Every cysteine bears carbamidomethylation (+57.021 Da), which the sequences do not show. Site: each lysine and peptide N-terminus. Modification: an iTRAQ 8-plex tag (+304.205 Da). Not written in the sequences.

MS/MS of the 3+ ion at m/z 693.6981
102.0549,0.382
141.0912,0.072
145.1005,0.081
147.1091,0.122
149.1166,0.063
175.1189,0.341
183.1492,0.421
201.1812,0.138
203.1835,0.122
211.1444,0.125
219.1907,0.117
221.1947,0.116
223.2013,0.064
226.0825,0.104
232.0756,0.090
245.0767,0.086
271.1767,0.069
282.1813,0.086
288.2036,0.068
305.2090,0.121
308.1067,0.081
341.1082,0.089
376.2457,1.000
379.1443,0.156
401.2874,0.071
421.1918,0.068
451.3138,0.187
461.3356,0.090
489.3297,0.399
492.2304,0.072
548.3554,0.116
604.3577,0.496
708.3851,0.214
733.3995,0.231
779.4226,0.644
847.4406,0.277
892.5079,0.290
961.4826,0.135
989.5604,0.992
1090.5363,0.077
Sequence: AIDENNEPIACFLIR
Match confidence: very high, 99%
Elemental formula: C84[13C]7H147N24[15N]O28S
Backbone bonds with an ion: 14 of 14
Precursor neutral mass: 2078.072 Da
Residues the ladder does not order: none
Identified fragments: 175.12 = y1 +R; 288.20 = y2 +I; 401.29 = y3 +L; 548.36 = y4 +F; 708.39 = y5 +C; 779.42 = y6 +A; 892.51 = y7 +I; 989.56 = y8 +P; 376.25 = b1 +A; 489.33 = b2 +I; 604.36 = b3 +D; 733.40 = b4 +E; 847.44 = b5 +N; 961.48 = b6 +N; 1090.54 = b7 +E; 271.18 = y2-NH3; 461.34 = a2; 183.15 = int PI-CO; 211.14 = int PI; 232.08 = int AC; 245.08 = int DE; 282.18 = int PIA; 308.11 = int CF; 379.14 = int ACF; 421.19 = int CFL; 492.23 = int IACF; 102.05 = imm. E

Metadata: Sample origin: Capra hircus. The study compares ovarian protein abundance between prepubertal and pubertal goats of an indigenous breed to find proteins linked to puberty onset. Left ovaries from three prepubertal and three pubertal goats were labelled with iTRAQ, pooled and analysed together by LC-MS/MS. Sample details: strain: Anhui white goat; material: ovary; itraq mix: prepubertal and pubertal ovaries. Digestion protease: trypsin. Note that the instrument was Q Exactive HF.